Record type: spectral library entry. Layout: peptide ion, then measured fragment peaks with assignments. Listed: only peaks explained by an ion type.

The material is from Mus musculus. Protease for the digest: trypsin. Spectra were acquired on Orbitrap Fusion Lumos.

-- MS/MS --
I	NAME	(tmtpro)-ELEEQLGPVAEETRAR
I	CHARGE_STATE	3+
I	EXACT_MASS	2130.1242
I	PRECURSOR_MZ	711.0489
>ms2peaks
158.092 13 "y1-NH3"
175.119 69 "y1"
246.155 15 "y2"
305.214 27 "tag ion"
316.678 14 "y5^2"
434.257 34 "b1"
503.306 33 "y4"
506.265 13 "y9-NH3^2"
547.341 42 "b2"
599.831 22 "y11^2"
655.346 12 "y12-NH3^2"
663.864 16 "y12^2"
676.385 85 "b3"
761.387 12 "y6"
777.429 13 "a4"
805.427 96 "b4"
815.403 47 "y7-NH3"
832.427 37 "y7"
905.487 15 "a5"
914.468 14 "y8-NH3"
933.485 100 "b5"
1011.524 28 "y9-NH3"
1028.548 73 "y9"
1046.562 20 "b6"
1068.543 70 "y10-NH3"
1085.570 88 "y10"
1103.596 26 "b7"
1181.627 25 "y11-NH3"
1198.652 24 "y11"
1455.754 22 "y13"
1697.882 33 "y15"
ID confidence: very high

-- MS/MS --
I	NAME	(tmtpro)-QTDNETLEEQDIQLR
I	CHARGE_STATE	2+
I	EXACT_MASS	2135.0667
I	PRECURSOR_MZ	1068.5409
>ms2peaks
158.092 8 "y1-NH3"
175.118 39 "y1"
242.151 6 "internal-IQ"
244.093 4 "internal-NE"
271.176 8 "y2-NH3"
288.202 6 "y2"
305.214 17 "tag ion"
357.176 7 "internal-QDI"
405.277 16 "a1"
416.261 10 "y3"
433.272 39 "b1"
529.345 100 "y4"
534.320 7 "b2"
644.371 8 "y5"
649.347 25 "b3"
763.389 6 "b4"
772.429 18 "y6"
864.436 6 "a5"
892.432 18 "b5"
901.471 21 "y7"
975.469 8 "b6-H2O"
993.477 13 "b6"
1030.512 7 "y8"
1106.562 9 "b7"
1143.598 7 "y9"
1235.609 8 "b8"
1244.649 14 "y10"
1364.650 4 "b9"
1373.690 4 "y11"
1487.732 19 "y12"
1703.802 4 "y14"
ID confidence: very high

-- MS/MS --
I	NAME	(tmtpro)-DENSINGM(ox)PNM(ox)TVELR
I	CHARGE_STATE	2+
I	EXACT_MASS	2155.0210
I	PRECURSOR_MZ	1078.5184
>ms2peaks
175.119 57 "y1"
288.203 93 "y2"
420.241 100 "b1"
516.313 62 "y4"
549.284 35 "b2"
663.325 53 "b3"
750.359 57 "b4"
863.445 50 "b5"
1006.508 83 "a7"
1034.511 36 "b7"
1117.541 37 "b8-CH4SO"
ID confidence: very high

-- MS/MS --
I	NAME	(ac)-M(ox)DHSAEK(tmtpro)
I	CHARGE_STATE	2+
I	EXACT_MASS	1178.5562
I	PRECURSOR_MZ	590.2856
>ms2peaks
110.071 53 "Imm-H"
190.053 12 "b1"
207.087 4 "internal-HS-H2O"
225.098 41 "internal-HS"
253.093 19 "internal-DH"
305.081 2 "b2"
305.214 8 "tag ion"
322.114 4 "internal-DHS-H2O"
340.125 6 "internal-DHS"
378.140 27 "b3-CH4SO"
414.144 27 "a3"
425.178 2 "internal-HSAE"
442.139 21 "b3"
451.319 45 "y1"
465.173 23 "b4-CH4SO"
501.176 9 "a4"
511.160 8 "b4-H2O"
529.171 18 "b4"
536.209 8 "b5-CH4SO"
562.352 7 "y2-H2O"
580.362 44 "y2"
582.197 7 "b5-H2O"
600.208 7 "b5"
651.399 72 "y3"
665.252 15 "b6-CH4SO"
720.421 8 "y4-H2O"
729.249 7 "b6"
738.431 100 "y4"
857.480 19 "y5-H2O"
875.490 32 "y5"
972.506 7 "y6-H2O"
990.516 11 "y6"
ID confidence: very high